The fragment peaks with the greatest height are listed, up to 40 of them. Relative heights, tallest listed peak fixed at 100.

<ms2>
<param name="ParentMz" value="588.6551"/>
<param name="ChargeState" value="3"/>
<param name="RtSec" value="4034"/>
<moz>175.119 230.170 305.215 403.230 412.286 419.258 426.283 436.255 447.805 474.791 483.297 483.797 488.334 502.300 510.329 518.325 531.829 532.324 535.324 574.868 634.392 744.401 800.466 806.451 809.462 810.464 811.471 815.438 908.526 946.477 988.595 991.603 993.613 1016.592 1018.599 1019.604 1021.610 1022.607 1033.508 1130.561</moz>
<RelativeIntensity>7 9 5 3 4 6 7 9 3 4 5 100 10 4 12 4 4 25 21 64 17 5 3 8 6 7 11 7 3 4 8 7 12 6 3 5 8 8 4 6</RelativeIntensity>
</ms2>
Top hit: [TMTpro]-MVVPSMANQVIDR (very strong)
Molecular formula: C69[13C]7H131N19[15N]2O22S2
Precursor mass error: +2.3 ppm
Intensity explained: 21%
Cleavages seen: 10 of 12
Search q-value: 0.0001
Observed mass: 1762.943 Da
Peak annotations:
535.324: b2
634.392: b3
436.255: b1
175.119: y1
815.438: y7
1130.561: y10
305.215: cleaved tag
744.401: y6
1033.508: y9
946.477: y8
502.300: y4
403.230: y3
800.466: b5-H2O

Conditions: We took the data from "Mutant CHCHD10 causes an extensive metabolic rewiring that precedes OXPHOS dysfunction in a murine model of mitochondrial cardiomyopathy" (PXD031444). This one is from Mus musculus. Conditions of this sample: material: heart. Proteins were proteolysed with trypsin. The measurements used Orbitrap Fusion Lumos as the mass spectrometer and HCD for fragmentation.